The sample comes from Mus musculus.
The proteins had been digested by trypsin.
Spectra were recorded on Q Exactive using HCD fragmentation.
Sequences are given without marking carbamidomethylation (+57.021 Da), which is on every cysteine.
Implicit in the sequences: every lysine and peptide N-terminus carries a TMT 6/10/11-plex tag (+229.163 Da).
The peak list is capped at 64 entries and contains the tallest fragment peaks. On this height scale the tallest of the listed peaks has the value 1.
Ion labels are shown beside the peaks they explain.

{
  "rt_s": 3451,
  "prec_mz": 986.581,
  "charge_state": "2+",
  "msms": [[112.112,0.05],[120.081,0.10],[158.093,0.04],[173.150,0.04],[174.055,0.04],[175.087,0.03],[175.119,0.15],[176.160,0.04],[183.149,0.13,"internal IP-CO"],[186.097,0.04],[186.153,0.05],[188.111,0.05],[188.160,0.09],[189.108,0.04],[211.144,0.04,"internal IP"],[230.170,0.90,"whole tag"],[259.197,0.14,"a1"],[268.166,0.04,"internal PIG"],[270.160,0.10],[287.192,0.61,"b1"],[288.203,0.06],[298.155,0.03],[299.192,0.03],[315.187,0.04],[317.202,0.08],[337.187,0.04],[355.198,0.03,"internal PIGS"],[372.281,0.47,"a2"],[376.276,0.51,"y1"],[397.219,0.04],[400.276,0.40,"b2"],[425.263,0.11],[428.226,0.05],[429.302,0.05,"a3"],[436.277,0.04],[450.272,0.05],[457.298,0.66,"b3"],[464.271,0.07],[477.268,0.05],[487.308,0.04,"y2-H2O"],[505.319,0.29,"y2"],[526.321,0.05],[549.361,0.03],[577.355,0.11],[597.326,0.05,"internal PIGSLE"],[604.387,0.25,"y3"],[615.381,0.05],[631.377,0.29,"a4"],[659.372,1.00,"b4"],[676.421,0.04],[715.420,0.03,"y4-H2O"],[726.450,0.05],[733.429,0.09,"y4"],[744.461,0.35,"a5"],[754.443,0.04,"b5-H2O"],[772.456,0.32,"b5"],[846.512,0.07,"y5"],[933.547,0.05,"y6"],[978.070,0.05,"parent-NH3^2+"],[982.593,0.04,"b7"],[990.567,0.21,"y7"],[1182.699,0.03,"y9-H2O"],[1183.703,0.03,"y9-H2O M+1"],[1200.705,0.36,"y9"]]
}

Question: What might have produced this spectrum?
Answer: GIGW(ox)IPIGSLEVEK [fairly confident, 90%]

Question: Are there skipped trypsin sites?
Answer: The peptide contains none.

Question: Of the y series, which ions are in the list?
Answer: y1, y2, y3, y4, y5, y6, y7 and y9.

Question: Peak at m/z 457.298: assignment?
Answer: The ion b3 accounts for m/z 457.298: the first 3 residues (GIG), charge 1+.